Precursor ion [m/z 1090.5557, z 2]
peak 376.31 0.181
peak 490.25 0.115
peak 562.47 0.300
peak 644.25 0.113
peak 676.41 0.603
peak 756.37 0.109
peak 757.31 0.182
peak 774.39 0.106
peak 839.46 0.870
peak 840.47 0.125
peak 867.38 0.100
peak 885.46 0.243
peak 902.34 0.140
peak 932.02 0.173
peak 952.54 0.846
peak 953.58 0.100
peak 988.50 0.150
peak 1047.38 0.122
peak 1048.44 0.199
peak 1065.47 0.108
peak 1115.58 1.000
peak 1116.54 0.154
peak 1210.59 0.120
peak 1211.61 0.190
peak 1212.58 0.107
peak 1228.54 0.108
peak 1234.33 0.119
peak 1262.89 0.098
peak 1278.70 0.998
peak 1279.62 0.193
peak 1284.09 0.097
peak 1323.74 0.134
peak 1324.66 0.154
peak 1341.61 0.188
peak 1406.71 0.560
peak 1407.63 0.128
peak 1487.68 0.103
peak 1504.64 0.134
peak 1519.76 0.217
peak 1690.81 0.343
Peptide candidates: {"FGIGDGNLQYYLYNWK(tmt)": "99%"}
PTMs: a TMT 6/10/11-plex tag on K16 | Molecular formula: C102[13C]4H147N22[15N]O27 | Mass error: +1.2 ppm | Matched intensity: 95% | Bonds covered: 12 of 15 | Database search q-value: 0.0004 | Protein's organism: Homo sapiens | Observed mass: 2179.097 Da | Residues whose order the peaks leave open: F1-G2, G4-D5, G6-N7
Ion assignments:
peak 376.31 0.181 "y1"
peak 490.25 0.115 "b5"
peak 562.47 0.300 "y2"
peak 644.25 0.113 "b7-17"
peak 676.41 0.603 "y3"
peak 756.37 0.109 "b8-18"
peak 757.31 0.182 "b8-17"
peak 774.39 0.106 "b8"
peak 839.46 0.870 "y4"
peak 840.47 0.125 "y4 13C"
peak 867.38 0.100 "?"
peak 885.46 0.243 "b9-17"
peak 902.34 0.140 "b9"
peak 932.02 0.173 "y13(2+)"
peak 952.54 0.846 "y5"
peak 953.58 0.100 "y5 13C"
peak 988.50 0.150 "y14(2+)"
peak 1047.38 0.122 "b10-18"
peak 1048.44 0.199 "b10-17"
peak 1065.47 0.108 "b10"
peak 1115.58 1.000 "y6"
peak 1116.54 0.154 "y6 13C"
peak 1210.59 0.120 "b11-18"
peak 1211.61 0.190 "b11-17"
peak 1212.58 0.107 "b11-17 13C"
peak 1228.54 0.108 "b11"
peak 1234.33 0.119 "?"
peak 1262.89 0.098 "?"
peak 1278.70 0.998 "y7"
peak 1279.62 0.193 "y7 13C"
peak 1284.09 0.097 "?"
peak 1323.74 0.134 "?"
peak 1324.66 0.154 "b12-17"
peak 1341.61 0.188 "b12"
peak 1406.71 0.560 "y8"
peak 1407.63 0.128 "y8 13C"
peak 1487.68 0.103 "b13-17"
peak 1504.64 0.134 "b13"
peak 1519.76 0.217 "y9"
peak 1690.81 0.343 "y11"

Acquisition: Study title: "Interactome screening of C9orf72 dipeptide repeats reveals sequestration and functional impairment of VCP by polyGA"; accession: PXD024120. This one is from Homo sapiens. Sample details: strain: HEK293T; material: cells; extract: streptavidin pull-down of biotinylated proteins; mixed conditions: BioID2 alone, BioID2-polyGP, -polyGA, -polyPA, -polyGR, -polyPR, pools. Peptides were produced with trypsin as the protease. Acquired on Orbitrap Fusion Lumos with CID. Fragment masses are of low resolution, good to about 0.5 m/z.